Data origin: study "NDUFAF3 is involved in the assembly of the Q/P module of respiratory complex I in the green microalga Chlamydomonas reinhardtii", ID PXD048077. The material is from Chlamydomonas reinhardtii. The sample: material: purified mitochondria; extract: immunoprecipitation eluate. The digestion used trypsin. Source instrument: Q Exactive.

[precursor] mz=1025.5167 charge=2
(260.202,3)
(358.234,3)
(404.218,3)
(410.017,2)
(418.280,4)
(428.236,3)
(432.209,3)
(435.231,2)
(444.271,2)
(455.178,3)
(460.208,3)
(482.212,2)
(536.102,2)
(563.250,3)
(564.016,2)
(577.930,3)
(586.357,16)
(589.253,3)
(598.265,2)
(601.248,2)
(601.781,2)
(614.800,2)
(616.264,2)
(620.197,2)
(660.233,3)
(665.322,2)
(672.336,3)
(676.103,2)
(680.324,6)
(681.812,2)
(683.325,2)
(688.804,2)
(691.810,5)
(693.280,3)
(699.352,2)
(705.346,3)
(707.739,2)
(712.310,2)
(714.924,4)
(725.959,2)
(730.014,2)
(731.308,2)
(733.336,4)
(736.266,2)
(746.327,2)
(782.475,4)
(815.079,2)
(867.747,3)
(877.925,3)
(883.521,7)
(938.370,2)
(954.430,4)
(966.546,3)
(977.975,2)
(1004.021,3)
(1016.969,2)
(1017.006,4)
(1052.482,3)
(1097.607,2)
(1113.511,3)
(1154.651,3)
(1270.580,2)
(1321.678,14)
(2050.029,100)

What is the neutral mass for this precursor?
The value is 2049.019 Da, the product of (m/z − 1.00728) and 2.

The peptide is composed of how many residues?
The peptide is 20 residues long.

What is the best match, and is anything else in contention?
TKSSEAEYGVDTPVPASALK (confidence 99%)

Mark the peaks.
2050.029 precursor
586.357 y6
883.521 y9
733.336 b7
782.475 y8
1017.006 precursor-NH3++
1052.482 b10
260.202 y2
1154.651 y12
404.218 b4
705.346 a7
683.325 b13++
1097.607 y11

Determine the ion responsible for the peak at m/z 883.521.
m/z 883.521 is identified as y9, representing the last 9 residues (TPVPASALK), charge 1+.